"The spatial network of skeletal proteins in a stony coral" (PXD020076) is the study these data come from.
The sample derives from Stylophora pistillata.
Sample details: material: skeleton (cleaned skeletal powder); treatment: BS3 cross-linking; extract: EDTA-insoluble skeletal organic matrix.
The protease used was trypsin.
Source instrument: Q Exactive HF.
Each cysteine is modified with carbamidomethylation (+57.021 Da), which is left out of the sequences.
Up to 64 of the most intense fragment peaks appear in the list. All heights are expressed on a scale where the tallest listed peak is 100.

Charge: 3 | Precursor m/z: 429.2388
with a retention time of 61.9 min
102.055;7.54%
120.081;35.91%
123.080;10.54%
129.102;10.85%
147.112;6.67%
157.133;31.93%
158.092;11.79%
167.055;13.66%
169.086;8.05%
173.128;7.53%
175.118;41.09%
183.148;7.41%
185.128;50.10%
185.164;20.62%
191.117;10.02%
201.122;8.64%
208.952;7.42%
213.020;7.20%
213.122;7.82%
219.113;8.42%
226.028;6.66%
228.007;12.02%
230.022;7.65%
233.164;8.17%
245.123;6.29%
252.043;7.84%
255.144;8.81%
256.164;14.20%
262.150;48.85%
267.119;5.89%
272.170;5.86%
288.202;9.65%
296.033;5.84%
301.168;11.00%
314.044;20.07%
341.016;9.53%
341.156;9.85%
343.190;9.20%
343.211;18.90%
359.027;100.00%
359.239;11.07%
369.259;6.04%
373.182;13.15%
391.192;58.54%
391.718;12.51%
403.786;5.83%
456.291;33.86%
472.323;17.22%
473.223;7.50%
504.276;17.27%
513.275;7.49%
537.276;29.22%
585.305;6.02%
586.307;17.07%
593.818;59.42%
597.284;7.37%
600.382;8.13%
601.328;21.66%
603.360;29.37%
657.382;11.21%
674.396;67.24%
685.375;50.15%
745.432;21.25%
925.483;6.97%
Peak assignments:
m/z 147.112: y1 +K
m/z 504.276: y4 +EAR[+0.9840]
m/z 601.328: y5 +P
m/z 301.168: y5++
m/z 473.223: b4
m/z 586.307: b5 +I
m/z 685.375: b6 +V
m/z 129.102: y1-H2O
m/z 657.382: a6
m/z 102.055: imm E
Best hit: TIEEIVPEAR[+0.9840]K
Conf.: 40%
Competing matches: something else (prob. 60%)
Measured neutral mass: 1284.695 Da